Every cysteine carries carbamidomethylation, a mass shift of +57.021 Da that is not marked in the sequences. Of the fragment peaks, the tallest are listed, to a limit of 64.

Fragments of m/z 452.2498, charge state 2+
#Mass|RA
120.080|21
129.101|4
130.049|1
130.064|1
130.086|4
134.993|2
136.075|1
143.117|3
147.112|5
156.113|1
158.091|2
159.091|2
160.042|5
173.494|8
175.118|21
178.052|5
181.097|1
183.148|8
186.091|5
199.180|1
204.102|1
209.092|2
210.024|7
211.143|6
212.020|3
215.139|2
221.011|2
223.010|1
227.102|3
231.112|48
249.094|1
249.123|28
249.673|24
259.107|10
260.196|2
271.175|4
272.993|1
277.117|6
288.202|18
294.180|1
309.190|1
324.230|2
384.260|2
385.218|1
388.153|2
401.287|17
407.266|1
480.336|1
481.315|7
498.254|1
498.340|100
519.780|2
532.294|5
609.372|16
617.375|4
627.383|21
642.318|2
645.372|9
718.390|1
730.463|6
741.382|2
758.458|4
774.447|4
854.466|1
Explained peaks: 120.080 F immonium; 158.091 y1-NH3; 175.118 y1; 183.148 int. PL-CO; 209.092 int. EP-H2O; 211.143 int. PL; 227.102 int. EP; 249.123 a2; 249.673 y4++; 259.107 b2-H2O; 271.175 y2-NH3; 277.117 b2; 288.202 y2; 324.230 int. PLL; 384.260 y3-NH3; 388.153 b3-H2O; 401.287 y3; 481.315 y4-NH3; 498.340 y4; 609.372 y5-H2O; 627.383 y5; 774.447 y6
Peptide matches:
* EFEPLLR (99%)
PTMs: none
Error: -1.2 ppm
Matched intensity: 66%
Measured neutral mass: 902.485 Da

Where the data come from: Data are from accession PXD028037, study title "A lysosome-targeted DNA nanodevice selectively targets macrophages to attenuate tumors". This sample is of Mus musculus origin. Peptides were generated by digestion with trypsin. Precursors were fragmented using HCD; instrument: Orbitrap Fusion Lumos.